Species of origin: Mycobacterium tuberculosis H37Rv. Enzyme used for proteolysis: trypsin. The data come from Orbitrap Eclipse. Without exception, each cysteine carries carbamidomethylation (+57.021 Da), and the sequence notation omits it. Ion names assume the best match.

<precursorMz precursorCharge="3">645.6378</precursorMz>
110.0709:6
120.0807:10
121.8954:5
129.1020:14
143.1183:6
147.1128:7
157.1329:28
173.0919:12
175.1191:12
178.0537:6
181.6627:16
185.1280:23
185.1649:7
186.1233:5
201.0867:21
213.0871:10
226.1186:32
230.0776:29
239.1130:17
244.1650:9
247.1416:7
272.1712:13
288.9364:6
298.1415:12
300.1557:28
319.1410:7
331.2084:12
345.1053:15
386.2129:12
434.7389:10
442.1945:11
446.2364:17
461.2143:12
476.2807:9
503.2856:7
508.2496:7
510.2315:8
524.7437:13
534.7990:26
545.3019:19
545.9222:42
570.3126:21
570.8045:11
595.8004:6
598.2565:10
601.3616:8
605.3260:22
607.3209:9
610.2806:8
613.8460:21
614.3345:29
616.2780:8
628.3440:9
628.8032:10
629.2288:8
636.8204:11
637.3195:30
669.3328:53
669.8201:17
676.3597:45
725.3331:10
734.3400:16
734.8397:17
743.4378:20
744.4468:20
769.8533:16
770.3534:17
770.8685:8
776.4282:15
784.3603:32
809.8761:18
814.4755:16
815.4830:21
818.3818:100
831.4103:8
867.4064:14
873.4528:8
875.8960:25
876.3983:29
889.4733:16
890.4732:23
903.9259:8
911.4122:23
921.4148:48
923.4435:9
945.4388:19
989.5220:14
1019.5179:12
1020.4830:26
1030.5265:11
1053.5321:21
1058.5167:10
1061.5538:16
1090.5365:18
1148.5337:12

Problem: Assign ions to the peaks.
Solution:
175.1191 → y1+ +R
272.1712 → y2+ +P
386.2129 → y3+ +N
669.3328 → y6+ +GPE
784.3603 → y7+ +D
921.4148 → y8+ +H
461.2143 → y8++
1020.4830 → y9+ +V
1148.5337 → y10+ +Q
669.8201 → y11++ +W[Trp->Kynurenin]
734.3400 → y12++ +E
769.8533 → y13++ +A
818.3818 → y14++ +P
545.9222 → y14+++
875.8960 → y15++ +D
911.4122 → y16++ +A
185.1280 → b2+ +IA
300.1557 → b3+ +D
298.1415 → y5-NH3++
725.3331 → y12-H2O++
809.8761 → y14-NH3++
157.1329 → a2+
110.0709 → imm H
734.8397 → y12++ M+1
770.3534 → y13++ M+1
876.3983 → y15++ M+1

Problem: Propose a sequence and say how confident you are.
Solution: {"IADPAEW[Trp->Kynurenin]QVHDGPENPR": "probable, 90%"}